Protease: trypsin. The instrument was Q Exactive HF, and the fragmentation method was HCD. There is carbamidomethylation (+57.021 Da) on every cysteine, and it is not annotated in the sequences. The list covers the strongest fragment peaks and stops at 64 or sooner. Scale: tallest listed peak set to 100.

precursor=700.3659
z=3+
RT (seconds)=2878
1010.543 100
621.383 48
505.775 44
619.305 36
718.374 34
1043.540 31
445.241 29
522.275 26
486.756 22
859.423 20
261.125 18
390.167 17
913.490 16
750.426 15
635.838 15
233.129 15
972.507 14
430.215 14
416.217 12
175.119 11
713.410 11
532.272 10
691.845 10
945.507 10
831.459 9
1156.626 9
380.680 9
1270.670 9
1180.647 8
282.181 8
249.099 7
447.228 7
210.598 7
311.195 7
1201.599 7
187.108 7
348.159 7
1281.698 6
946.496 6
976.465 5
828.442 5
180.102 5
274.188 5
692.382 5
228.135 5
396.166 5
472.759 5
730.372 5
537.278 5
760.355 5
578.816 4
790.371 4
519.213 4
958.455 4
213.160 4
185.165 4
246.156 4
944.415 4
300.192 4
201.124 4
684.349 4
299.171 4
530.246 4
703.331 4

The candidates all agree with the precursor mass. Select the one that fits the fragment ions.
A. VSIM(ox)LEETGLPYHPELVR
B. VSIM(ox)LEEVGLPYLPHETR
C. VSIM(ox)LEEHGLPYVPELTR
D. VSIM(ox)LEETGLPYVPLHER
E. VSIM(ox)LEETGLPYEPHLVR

E: VSIM(ox)LEETGLPYEPHLVR.

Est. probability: 99%
Peaks accounted for: 175.12 [y1] | 187.11 [b2] | 274.19 [y2] | 282.18 [b3-H2O] | 300.19 [b3] | 311.20 [y5^2] | 348.16 [internal-SIM(ox)] | 390.17 [internal-M(ox)LE] | 447.23 [b4] | 505.78 [y8^2] | 519.21 [internal-M(ox)LEE] | 621.38 [y5] | 750.43 [y6] | 913.49 [y7] | 958.46 [b9-H2O] | 976.47 [b9] | 1010.54 [y8] | 1180.65 [y10] | 1281.70 [y11]